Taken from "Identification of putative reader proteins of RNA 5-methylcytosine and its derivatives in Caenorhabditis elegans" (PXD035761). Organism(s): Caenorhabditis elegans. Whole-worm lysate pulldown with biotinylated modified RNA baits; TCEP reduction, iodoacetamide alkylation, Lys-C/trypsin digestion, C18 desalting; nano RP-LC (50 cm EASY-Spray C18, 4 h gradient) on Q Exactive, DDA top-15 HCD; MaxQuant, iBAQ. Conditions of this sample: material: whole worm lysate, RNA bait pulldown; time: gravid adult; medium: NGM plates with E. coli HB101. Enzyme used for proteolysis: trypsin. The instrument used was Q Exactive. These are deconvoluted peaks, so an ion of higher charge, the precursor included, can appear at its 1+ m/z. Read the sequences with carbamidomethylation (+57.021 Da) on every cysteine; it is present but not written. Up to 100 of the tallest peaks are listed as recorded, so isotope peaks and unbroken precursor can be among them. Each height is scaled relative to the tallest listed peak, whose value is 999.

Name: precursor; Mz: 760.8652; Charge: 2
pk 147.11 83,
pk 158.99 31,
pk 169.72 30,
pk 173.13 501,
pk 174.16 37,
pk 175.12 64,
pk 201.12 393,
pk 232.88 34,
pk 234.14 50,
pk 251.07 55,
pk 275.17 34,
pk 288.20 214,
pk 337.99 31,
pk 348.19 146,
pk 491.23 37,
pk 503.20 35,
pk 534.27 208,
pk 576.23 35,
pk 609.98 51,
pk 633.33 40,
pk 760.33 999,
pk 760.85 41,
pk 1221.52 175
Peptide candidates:
  SIVDQDETVWNSK [very strong, 99%]
PTMs: none
Error: +0.3 ppm
Intensity explained: 48%
Bonds covered: 7 of 12
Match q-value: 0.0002
Protein: GPN-loop GTPase 3 (gex-4, Q9XW68)
Protein positions: 196-208
Species: Caenorhabditis elegans
Order taken from the database: S1-I2, D4-T8
Fragment assignments:
| m/z | ion |
|---|---|
| 147.11 | y(1)+ +K |
| 234.14 | y(2)+ +S |
| 348.19 | y(3)+ +N |
| 534.27 | y(4)+ +W |
| 633.33 | y(5)+ +V |
| 1221.52 | y(10)+ |
| 201.12 | b(2)+ +SI |
| 173.13 | a(2)+ |